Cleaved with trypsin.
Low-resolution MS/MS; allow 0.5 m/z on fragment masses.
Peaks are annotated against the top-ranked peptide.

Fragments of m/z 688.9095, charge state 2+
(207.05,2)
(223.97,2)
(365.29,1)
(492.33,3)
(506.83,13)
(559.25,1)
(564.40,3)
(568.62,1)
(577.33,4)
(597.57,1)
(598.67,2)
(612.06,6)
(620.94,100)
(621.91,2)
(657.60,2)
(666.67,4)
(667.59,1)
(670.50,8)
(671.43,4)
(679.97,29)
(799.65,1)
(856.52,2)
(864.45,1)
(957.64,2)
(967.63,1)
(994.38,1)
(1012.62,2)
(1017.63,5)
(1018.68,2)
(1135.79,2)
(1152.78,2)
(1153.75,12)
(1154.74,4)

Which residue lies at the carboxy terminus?
It is lysine (K).

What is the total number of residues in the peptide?
Number of residues: 13.

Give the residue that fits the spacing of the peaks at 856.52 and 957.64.
The residue mass of threonine (T) is 101.05, which matches the gap of 101.12.

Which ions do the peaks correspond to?
- y3 +PLK[Label:13C(6)15N(2)], 365.29
- y8, 856.52
- y9 +T, 957.64
- y11 +PV, 1153.75
- y11^2+, 577.33
- b10, 1012.62
- b10^2+, 506.83
- b12^2+ +PL, 612.06
- y11-H2O, 1135.79
- prec-H2O^2+, 679.97
- y11 isotope, 1154.74

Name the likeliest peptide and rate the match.
GR[Label:13C(6)15N(4)]PVTGPGNR[Label:13C(6)15N(4)]PLK[Label:13C(6)15N(2)]
Est. probability: 99%

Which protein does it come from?
DNA-directed RNA polymerase subunit beta' (rpoC, P0C1T4), residues 302 to 314 (other genes whose proteins hold it: 1).

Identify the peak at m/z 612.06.
The identity of the m/z 612.06 peak is b12^2+: the first 12 residues (GRPVTGPGNRPL), charge 2+.

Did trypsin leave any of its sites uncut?
No site was missed.